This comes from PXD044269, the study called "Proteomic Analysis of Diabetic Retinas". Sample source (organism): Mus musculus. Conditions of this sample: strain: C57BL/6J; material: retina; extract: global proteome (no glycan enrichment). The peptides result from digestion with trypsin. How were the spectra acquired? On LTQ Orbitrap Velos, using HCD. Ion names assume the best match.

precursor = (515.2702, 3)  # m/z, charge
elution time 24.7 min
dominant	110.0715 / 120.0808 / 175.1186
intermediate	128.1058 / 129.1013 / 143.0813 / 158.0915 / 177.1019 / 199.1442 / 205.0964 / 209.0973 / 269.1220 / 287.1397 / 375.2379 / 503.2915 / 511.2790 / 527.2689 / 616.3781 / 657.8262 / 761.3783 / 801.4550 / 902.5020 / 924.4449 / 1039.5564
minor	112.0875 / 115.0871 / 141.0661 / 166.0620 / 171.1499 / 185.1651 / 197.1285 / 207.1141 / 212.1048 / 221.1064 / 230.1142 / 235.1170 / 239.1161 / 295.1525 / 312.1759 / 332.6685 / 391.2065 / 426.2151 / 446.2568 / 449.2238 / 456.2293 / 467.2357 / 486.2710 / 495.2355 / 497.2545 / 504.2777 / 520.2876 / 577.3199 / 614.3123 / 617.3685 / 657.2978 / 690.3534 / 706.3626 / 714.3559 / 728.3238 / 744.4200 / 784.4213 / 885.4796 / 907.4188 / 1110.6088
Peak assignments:
110.07,imm(H)
112.09,imm(R-NH3)
120.08,imm(F)
158.09,y1-NH3
175.12,y1
177.10,a2
205.10,b2
230.11,internal TQ
375.24,y3
486.27,y4-NH3
503.29,y4
511.28,y9-H2O++
520.29,y9++
616.38,y5
690.35,y13-NH3++
784.42,y7-NH3
801.46,y7
885.48,y8-NH3
902.50,y8
1039.56,y9
1110.61,y10
Peptide: FGTQAHTGQLQSIR 0.99
Protein's organism: Mus musculus | Termini: one end was not made by the enzyme | Residues the ladder does not order: F1-G2, T3-Q4, G8-Q9, S12-I13